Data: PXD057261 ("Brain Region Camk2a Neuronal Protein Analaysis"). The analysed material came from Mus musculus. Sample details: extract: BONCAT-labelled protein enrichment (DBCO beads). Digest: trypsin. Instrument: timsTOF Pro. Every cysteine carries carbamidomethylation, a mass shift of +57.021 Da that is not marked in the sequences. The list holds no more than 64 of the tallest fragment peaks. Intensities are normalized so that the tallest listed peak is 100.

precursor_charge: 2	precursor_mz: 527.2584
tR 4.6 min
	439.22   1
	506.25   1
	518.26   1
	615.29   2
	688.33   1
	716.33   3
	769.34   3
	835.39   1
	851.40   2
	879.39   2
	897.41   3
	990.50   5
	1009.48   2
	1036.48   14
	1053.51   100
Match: RQSNETYR
Posterior probability: 0.90
Competing matches: none found
Elemental formula: C42H68N16O16
Calculated mass: 1052.4999 Da
Precursor error: +2.2 ppm
Matched intensity: 84%
Cleavages seen: 5 of 7
Protein match: RNA binding motif protein 6 (Rbm6, S4R1W5)
Observed mass: 1052.502 Da
Residues the ladder does not order: S3-E5
Assignments:
mz,ion
1053.51,parent+
716.33,b6+
897.41,y7+
769.34,y6+
879.39,b7+
615.29,b5+
851.40,a7+
518.26,parent-H2O++
688.33,a6+
439.22,y3+